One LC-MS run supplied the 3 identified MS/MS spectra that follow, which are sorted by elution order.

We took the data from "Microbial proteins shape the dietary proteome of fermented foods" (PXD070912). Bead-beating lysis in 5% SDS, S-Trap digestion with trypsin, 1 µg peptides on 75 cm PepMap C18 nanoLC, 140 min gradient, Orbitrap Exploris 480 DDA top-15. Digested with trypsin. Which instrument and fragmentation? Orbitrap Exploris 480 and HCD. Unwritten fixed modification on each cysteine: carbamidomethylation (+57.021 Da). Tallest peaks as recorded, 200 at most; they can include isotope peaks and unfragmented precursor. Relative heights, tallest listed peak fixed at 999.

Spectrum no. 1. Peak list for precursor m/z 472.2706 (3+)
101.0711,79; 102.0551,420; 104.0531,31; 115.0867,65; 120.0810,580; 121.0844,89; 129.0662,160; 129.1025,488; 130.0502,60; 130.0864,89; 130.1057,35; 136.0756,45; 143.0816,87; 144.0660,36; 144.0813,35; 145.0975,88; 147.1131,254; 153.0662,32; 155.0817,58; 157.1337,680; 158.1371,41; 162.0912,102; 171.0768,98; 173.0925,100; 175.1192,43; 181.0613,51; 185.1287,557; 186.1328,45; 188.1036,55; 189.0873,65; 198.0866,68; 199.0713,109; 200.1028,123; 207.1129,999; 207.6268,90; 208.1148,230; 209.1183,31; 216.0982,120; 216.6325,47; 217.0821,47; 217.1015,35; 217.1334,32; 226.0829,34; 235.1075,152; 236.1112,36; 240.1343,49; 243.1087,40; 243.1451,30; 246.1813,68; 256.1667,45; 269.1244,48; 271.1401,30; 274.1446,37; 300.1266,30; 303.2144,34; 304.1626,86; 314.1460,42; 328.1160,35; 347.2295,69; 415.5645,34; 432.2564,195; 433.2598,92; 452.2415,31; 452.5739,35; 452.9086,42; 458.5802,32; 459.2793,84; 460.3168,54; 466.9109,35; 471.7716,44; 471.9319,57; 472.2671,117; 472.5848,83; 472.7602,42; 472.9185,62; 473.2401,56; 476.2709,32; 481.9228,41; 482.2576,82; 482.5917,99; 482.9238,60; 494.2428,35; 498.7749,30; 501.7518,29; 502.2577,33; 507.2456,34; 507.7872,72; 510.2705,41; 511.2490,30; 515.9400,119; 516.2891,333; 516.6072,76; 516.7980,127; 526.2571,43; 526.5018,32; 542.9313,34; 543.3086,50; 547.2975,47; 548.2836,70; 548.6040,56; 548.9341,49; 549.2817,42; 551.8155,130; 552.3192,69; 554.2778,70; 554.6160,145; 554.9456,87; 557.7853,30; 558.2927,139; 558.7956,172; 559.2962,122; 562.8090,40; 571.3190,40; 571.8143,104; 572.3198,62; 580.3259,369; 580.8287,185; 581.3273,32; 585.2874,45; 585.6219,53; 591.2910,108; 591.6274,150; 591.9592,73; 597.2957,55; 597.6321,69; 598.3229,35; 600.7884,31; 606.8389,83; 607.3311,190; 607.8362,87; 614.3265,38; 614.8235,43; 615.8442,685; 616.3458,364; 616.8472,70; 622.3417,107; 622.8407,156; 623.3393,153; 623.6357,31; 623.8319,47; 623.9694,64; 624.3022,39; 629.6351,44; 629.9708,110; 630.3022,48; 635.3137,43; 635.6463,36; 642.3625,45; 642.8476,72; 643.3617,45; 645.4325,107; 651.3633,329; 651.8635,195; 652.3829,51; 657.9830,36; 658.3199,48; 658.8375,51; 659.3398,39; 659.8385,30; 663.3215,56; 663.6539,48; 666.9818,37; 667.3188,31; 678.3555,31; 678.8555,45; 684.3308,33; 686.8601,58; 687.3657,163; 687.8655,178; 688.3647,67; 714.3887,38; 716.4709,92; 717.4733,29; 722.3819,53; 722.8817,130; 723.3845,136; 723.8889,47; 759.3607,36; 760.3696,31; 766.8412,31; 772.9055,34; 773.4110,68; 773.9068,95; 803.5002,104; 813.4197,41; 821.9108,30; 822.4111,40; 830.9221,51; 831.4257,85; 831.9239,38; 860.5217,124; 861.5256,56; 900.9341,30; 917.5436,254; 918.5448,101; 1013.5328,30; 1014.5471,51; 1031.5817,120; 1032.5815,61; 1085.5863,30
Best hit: LAAGANGGSAGKLTVK, 0.99
PTMs: none
Elemental formula: C60H107N19O20
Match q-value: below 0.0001
Order taken from the database: G11-K12
Fragment ions: 129.10: y1-H2O+ | 130.09: y1-NH3+ | 130.11: y1-H2O+ isotope | 147.11: y1+ | 157.13: a2+ | 158.14: a2+ isotope | 185.13: b2+ | 186.13: b2+ isotope | 198.09: int. GSA-H2O | 200.10: int. AAG | 216.10: int. GSA | 217.10: int. GSA isotope | 243.11: int. GAN | 246.18: y2+ | 256.17: b3+ | 271.14: int. AAGA | 314.15: int. AGAN | 347.23: y3+ | 459.28: y10++ | 460.32: y4+ | 507.79: y11-NH3++ | 551.82: y12++ | 552.32: y12++ isotope | 571.32: y13-H2O++ | 571.81: y13-NH3++ | 572.32: y13-NH3++ isotope | 580.33: y13++ | 580.83: y13++ isotope | 581.33: y13++ 2nd isotope | 606.84: y14-H2O++ | 607.33: y14-NH3++ | 607.84: y14-NH3++ isotope | 615.84: y14++ | 616.35: y14++ isotope | 616.85: y14++ 2nd isotope | 642.36: y15-H2O++ | 642.85: y15-NH3++ | 645.43: y6+ | 651.36: y15++ | 651.86: y15++ isotope | 716.47: y7+ | 717.47: y7+ isotope | 803.50: y8+ | 860.52: y9+ | 861.53: y9+ isotope | 917.54: y10+ | 918.54: y10+ isotope | 1031.58: y11+ | 1032.58: y11+ isotope

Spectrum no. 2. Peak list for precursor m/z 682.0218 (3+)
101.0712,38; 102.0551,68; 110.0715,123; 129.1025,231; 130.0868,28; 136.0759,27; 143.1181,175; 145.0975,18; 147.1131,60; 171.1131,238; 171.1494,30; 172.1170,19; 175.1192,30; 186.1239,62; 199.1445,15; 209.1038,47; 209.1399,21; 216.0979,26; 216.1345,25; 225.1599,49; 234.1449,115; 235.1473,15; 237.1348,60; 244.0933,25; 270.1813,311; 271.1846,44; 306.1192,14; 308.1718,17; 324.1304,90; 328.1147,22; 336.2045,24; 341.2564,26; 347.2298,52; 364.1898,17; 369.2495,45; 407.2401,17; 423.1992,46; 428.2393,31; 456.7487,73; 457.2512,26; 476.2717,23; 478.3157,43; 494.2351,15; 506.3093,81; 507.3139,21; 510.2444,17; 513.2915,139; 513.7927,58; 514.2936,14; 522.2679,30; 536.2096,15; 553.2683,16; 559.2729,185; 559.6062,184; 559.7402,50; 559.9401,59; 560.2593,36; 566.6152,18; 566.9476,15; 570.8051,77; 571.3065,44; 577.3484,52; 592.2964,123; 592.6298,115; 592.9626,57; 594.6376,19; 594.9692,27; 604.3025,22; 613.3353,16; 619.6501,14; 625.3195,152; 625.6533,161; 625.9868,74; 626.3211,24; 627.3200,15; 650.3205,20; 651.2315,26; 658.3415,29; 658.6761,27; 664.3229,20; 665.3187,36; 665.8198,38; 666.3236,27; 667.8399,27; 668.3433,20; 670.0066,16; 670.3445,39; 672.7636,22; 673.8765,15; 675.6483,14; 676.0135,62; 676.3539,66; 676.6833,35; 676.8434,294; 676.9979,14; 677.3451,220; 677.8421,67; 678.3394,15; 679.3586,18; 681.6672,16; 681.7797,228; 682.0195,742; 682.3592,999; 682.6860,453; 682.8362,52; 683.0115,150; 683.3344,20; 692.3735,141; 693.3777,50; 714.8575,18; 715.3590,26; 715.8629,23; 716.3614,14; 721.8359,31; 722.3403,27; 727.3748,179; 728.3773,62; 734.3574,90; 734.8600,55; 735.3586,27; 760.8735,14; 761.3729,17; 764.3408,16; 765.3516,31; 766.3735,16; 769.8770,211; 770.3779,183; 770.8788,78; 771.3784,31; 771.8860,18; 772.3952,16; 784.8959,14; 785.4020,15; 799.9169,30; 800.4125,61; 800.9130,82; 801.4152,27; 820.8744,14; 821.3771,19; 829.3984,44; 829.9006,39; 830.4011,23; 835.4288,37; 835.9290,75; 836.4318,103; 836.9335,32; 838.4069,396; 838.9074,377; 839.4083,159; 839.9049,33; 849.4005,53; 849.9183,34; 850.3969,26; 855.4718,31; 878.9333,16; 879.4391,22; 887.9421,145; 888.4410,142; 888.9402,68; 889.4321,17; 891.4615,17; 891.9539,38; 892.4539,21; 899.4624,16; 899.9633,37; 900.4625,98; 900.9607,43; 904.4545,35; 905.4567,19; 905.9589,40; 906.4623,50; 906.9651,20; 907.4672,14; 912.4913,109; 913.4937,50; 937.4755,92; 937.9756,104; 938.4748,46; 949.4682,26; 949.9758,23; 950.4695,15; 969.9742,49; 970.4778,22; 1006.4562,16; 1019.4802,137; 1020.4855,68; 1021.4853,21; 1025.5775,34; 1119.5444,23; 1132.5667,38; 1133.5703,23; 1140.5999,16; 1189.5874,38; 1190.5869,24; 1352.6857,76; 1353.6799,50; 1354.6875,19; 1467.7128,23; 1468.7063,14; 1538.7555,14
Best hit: AVVVHADPDDLGKGGHELSK, 0.99
PTMs: none
Elemental formula: C88H142N26O30
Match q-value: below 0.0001
Order taken from the database: P8-D9
Fragment ions: 102.06: imm(E) | 110.07: imm(H) | 129.10: y1-H2O+ | 130.09: y1-NH3+ | 143.12: a2+ | 147.11: y1+ | 171.11: b2+ | 171.15: int. VV-CO | 172.12: b2+ isotope | 186.12: int. GK | 199.14: int. VV | 209.10: int. HA | 209.14: int. VH-CO | 216.13: y2-H2O+ | 234.14: y2+ | 235.15: y2+ isotope | 237.13: int. VH | 270.18: b3+ | 271.18: b3+ isotope | 308.17: int. VHA | 324.13: int. HAD | 328.11: int. DPD | 336.20: int. VVH | 341.26: a4+ | 347.23: y3+ | 364.19: y7++ | 369.25: b4+ | 407.24: int. VVHA | 423.20: int. VHAD | 428.24: y8++ | 456.75: y9++ | 457.25: y9++ isotope | 476.27: y4+ | 478.32: a5+ | 506.31: b5+ | 507.31: b5+ isotope | 510.24: b10++ | 513.29: y10++ | 513.79: y10++ isotope | 514.29: y10++ 2nd isotope | 570.81: y11++ | 571.31: y11++ isotope | 577.35: b6+ | 592.30: y17+++ | 592.63: y17+++ isotope | 592.96: y17+++ 2nd isotope | 613.34: y5+ | 625.32: y18+++ | 625.65: y18+++ isotope | 625.99: y18+++ 2nd isotope | 626.32: y18+++ 3rd isotope | 658.34: y19+++ | 658.68: y19+++ isotope | 667.84: y13-H2O++ | 668.34: y13-H2O++ isotope | 676.01: prec-H2O+++ | 676.35: prec-H2O+++ isotope | 676.68: prec-H2O+++ 2nd isotope | 676.84: y13++ | 677.35: y13++ isotope | 677.84: y13++ 2nd isotope | 678.34: y13++ 3rd isotope | 682.02: prec+++ | 682.36: prec+++ isotope | 692.37: b7+ | 693.38: b7+ isotope | 727.37: y7+ | 728.38: y7+ isotope | 734.36: y14++ | 734.86: y14++ isotope | 735.36: y14++ 2nd isotope | 760.87: y15-H2O++ | 761.37: y15-H2O++ isotope | 769.88: y15++ | 770.38: y15++ isotope | 770.88: y15++ 2nd isotope | 771.38: y15++ 3rd isotope | 784.90: b16++ | 785.40: b16++ isotope | 829.40: y16-H2O++ | 829.90: y16-H2O++ isotope | 830.40: y16-H2O++ 2nd isotope | 838.41: y16++ | 838.91: y16++ isotope | 839.41: y16++ 2nd isotope | 839.90: y16++ 3rd isotope | 855.47: y8+ | 878.93: y17-H2O++ | 879.44: y17-H2O++ isotope | 887.94: y17++ | 888.44: y17++ isotope | 888.94: y17++ 2nd isotope | 904.45: b9+ | 905.46: b9+ isotope | 905.96: b18++ | 906.46: b18++ isotope | 906.97: b18++ 2nd isotope | 907.47: b18++ 3rd isotope | 912.49: y9+ | 913.49: y9+ isotope | 937.48: y18++ | 937.98: y18++ isotope | 938.47: y18++ 2nd isotope | 949.47: b19++ | 949.98: b19++ isotope | 950.47: b19++ 2nd isotope | 1019.48: b10+ | 1020.49: b10+ isotope | 1021.49: b10+ 2nd isotope | 1025.58: y10+ | 1132.57: b11+ | 1133.57: b11+ isotope | 1140.60: y11+ | 1189.59: b12+ | 1190.59: b12+ isotope | 1352.69: y13+ | 1353.68: y13+ isotope | 1354.69: y13+ 2nd isotope | 1467.71: y14+ | 1468.71: y14+ isotope | 1538.76: y15+

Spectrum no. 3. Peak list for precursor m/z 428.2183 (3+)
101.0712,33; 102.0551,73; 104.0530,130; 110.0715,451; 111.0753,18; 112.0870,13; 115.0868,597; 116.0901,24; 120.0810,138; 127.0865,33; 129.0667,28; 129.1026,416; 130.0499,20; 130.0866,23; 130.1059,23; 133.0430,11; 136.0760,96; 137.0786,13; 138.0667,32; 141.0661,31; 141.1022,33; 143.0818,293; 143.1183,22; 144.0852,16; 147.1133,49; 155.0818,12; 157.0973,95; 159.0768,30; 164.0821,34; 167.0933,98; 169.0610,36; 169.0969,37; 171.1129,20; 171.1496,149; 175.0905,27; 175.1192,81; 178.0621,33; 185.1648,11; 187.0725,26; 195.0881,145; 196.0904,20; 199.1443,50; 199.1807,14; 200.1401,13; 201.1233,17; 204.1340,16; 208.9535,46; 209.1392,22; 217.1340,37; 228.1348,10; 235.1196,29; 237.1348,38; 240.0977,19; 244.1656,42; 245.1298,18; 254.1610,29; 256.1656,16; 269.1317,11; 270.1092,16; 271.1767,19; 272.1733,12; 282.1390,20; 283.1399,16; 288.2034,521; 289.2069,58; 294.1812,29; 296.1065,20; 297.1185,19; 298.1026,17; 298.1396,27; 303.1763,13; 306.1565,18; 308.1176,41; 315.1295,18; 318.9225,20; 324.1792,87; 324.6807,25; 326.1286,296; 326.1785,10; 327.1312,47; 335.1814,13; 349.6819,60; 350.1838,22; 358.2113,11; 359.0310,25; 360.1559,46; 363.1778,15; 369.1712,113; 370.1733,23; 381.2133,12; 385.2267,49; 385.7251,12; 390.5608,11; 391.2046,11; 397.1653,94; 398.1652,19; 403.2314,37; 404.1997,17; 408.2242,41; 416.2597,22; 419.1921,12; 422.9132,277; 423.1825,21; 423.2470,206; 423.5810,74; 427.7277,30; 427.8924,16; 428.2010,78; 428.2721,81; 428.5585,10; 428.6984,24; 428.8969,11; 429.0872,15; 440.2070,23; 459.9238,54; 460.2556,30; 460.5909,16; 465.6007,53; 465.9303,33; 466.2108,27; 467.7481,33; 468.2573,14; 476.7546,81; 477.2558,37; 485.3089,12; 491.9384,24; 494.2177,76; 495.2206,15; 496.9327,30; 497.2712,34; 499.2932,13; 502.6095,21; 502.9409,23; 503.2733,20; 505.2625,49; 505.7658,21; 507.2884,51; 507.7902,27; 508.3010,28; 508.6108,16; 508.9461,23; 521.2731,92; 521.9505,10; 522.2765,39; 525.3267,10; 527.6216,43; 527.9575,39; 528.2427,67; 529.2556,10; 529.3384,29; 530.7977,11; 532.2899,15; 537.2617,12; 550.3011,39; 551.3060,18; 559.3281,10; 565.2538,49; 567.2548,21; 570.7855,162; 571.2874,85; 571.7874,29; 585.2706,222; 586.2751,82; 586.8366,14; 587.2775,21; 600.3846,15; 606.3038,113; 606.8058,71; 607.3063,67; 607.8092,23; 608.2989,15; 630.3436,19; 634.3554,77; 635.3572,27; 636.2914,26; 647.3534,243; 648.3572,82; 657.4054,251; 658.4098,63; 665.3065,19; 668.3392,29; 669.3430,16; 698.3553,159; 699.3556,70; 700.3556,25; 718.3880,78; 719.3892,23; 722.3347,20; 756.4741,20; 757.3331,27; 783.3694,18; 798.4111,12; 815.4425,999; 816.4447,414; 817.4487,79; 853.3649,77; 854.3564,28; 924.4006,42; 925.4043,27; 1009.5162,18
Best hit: AAMGHPAPFDLR, 0.99
PTMs: none
Elemental formula: C57H87N17O15S
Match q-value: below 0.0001
Order taken from the database: none
Fragment ions: 104.05: imm(M) | 110.07: imm(H) | 111.08: imm(H) isotope | 112.09: imm(R-NH3) | 115.09: a2+ | 116.09: a2+ isotope | 120.08: imm(F) | 141.10: int. PA-CO | 143.08: b2+ | 144.09: b2+ isotope | 167.09: int. GH-CO | 169.10: int. PA | 175.12: y1+ | 195.09: int. GH | 196.09: int. GH isotope | 217.13: int. PF-CO | 235.12: int. HP | 245.13: int. PF | 271.18: y2-NH3+ | 288.20: y2+ | 289.21: y2+ isotope | 306.16: int. HPA | 324.18: y5++ | 324.68: y5++ isotope | 326.13: int. MGH | 327.13: int. MGH isotope | 360.16: int. PFD | 363.18: int. GHPA | 397.17: int. AMGH | 398.17: int. AMGH isotope | 403.23: y3+ | 408.22: y7++ | 423.18: int. MGHP | 467.75: y8-H2O++ | 476.75: y8++ | 477.26: y8++ isotope | 505.26: y9++ | 505.77: y9++ isotope | 528.24: int. PAPFD | 532.29: y4-H2O+ | 537.26: a6+ | 550.30: y4+ | 551.31: y4+ isotope | 565.25: b6+ | 570.79: y10++ | 571.29: y10++ isotope | 571.79: y10++ 2nd isotope | 606.30: y11++ | 606.81: y11++ isotope | 607.31: y11++ 2nd isotope | 607.81: y11++ 3rd isotope | 608.30: a7+ | 636.29: b7+ | 647.35: y5+ | 648.36: y5+ isotope | 718.39: y6+ | 719.39: y6+ isotope | 798.41: y7-NH3+ | 815.44: y7+ | 816.44: y7+ isotope | 817.45: y7+ 2nd isotope | 1009.52: y9+